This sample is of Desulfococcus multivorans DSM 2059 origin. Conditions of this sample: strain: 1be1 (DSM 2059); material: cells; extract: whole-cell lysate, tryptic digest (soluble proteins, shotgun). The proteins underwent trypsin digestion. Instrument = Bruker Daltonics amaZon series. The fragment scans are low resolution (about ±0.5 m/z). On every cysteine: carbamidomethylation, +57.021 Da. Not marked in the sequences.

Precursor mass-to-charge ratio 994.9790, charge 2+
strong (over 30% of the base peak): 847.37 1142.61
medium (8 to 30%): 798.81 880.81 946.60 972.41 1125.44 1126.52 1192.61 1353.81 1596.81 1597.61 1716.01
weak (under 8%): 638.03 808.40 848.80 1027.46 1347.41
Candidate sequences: {"DNYPFGMFAVPMDMVVR": "90%"}
Mods: none
Molecular formula: C90H133N21O24S3
Bonds covered: 6 of 16
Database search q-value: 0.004
Protein match: Phenylacetate-coenzyme A ligase (dsmv_0919, S7VJZ9)
Position in protein: 70-86
Taxon: Desulfococcus multivorans
Precursor neutral mass: 1987.943 Da
Order taken from the database: D1-N2, P4-F8, P11-V15, V16-R17
Assignments: 847.37 y7 | 946.60 y8 | 1596.81 y14 | 798.81 y14²⁺ | 880.81 y15²⁺ | 972.41 b8 | 1142.61 b10 | 1716.01 b15 | 808.40 b7-NH3 | 1125.44 b10-NH3 | 1353.81 b12-NH3